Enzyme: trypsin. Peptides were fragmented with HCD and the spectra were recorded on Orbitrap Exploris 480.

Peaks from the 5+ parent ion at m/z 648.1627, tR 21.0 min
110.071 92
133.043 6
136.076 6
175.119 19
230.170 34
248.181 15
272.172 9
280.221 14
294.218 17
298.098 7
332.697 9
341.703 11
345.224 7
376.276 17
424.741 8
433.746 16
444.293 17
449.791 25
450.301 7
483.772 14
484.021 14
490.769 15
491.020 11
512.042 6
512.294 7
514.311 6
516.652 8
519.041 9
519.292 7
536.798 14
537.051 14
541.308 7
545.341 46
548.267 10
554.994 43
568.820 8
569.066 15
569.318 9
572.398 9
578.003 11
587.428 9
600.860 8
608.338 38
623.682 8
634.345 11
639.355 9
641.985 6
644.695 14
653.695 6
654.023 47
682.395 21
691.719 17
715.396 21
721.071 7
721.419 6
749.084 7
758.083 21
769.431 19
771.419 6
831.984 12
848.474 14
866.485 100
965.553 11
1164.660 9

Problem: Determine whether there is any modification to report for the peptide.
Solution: Yes, this peptide carries a TMT 6/10/11-plex tag on the N-terminus, a TMT 6/10/11-plex tag on K1, a TMT 6/10/11-plex tag on K7 and carbamidomethylation on C9.

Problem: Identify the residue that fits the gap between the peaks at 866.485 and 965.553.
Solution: A gap of 99.068 fits valine (V), residue mass 99.068.

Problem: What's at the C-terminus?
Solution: Residue: arginine (R).

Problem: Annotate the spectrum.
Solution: 175.119 y1, 345.224 y3, 444.293 y4, 545.341 y5, 682.395 y6, 341.703 y6(2+), 769.431 y7, 866.485 y8, 433.746 y8(2+), 965.553 y9, 587.428 b1, 294.218 b1(2+), 449.791 b4(2+), 514.311 b5(2+), 516.652 b7(3+), 831.984 b8(2+), 554.994 b8(3+), 608.338 b9(3+), 654.023 b10(3+), 691.719 b11(3+), 715.396 b12(3+), 758.083 b13(3+), 332.697 y6-18(2+), 848.474 y8-18, 424.741 y8-18(2+), 298.098 int C(cam)H, 110.071 imm. H, 133.043 imm. C(cam), 136.076 imm. Y, 230.170 whole tag

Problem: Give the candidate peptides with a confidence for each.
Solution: (tmt)-K(tmt)PVDEYK(tmt)DC(cam)HLAQVPSHTVVAR, 99%